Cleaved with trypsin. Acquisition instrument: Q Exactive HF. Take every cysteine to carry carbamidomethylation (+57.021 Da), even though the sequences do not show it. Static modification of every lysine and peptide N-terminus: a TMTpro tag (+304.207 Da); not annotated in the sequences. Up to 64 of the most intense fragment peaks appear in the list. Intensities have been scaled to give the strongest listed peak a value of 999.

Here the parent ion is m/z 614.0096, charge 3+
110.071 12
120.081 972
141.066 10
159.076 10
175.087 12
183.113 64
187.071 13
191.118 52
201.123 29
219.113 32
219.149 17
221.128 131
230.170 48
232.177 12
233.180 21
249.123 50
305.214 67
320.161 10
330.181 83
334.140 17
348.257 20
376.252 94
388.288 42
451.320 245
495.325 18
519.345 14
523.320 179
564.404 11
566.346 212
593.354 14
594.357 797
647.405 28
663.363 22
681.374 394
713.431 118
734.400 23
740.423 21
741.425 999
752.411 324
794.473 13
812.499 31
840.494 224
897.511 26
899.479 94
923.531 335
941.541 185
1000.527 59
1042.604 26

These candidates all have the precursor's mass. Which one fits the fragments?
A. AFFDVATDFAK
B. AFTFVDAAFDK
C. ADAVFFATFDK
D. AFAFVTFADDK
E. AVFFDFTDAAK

Best fit: D

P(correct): 0.99
What each peak is: 120.081 = imm. F; 159.076 = internal-AD-CO; 183.113 = internal-VT-H2O; 187.071 = internal-AD; 191.118 = internal-FA-CO; 201.123 = internal-VT; 219.113 = internal-FA; 221.128 = internal-TF-CO; 249.123 = internal-TF; 305.214 = intact tag; 320.161 = internal-TFA; 334.140 = internal-FAD; 348.257 = a1; 376.252 = b1; 451.320 = y1; 495.325 = a2; 523.320 = b2; 566.346 = y2; 594.357 = b3; 663.363 = y3-H2O; 681.374 = y3; 713.431 = a4; 734.400 = y4-H2O; 741.425 = b4; 752.411 = y4; 812.499 = a5; 840.494 = b5; 899.479 = y5; 923.531 = b6-H2O; 941.541 = b6; 1000.527 = y6